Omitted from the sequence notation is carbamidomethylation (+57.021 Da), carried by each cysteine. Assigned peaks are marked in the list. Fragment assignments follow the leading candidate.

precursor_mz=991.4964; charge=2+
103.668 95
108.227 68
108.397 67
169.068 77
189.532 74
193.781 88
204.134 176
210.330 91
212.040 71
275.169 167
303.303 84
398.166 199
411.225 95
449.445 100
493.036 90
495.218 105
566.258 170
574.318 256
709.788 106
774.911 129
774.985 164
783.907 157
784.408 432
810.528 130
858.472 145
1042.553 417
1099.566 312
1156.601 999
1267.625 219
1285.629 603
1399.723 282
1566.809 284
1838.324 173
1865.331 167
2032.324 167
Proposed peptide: unidentified

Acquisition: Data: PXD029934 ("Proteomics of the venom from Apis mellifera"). Taxonomy: Apis mellifera. Experimental condition: material: crude venom. Protein cleavage by trypsin. Acquisition was done on Q Exactive HF-X.